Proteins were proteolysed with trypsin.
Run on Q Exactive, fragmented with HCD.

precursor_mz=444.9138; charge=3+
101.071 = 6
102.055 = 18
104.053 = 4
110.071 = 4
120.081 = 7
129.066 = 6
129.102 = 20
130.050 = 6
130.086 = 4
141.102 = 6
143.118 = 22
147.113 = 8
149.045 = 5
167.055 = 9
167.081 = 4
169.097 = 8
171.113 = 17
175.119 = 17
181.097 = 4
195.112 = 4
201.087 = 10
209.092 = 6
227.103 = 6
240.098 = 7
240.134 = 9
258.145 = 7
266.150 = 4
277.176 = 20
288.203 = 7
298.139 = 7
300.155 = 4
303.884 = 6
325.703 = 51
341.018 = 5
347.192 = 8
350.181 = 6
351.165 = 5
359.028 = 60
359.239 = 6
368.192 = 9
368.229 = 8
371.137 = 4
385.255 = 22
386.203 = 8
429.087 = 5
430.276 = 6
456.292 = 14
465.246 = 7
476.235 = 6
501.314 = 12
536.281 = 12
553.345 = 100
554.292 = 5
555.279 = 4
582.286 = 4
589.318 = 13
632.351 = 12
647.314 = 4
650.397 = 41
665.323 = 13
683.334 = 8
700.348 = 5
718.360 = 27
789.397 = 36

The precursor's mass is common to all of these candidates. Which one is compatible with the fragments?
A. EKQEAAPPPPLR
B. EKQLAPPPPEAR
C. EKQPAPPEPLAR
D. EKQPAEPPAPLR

Result: D, EKQPAEPPAPLR.

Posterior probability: 0.99
Interpreted peaks: 101.071 = Q immonium; 102.055 = a1+; 141.102 = int PA-CO; 169.097 = int PA; 175.119 = y1+; 195.112 = int PP; 201.087 = int AE; 209.092 = int EP-H2O; 227.103 = int EP; 240.134 = b2-H2O+; 258.145 = b2+; 266.150 = int PPA; 277.176 = y5++; 288.203 = y2+; 298.139 = int PAE; 325.703 = y6++; 368.192 = b3-H2O+; 368.229 = y3-NH3+; 385.255 = y3+; 386.203 = b3+; 456.292 = y4+; 465.246 = b4-H2O+; 536.281 = b5-H2O+; 553.345 = y5+; 554.292 = b5+; 650.397 = y6+; 665.323 = b6-H2O+; 683.334 = b6+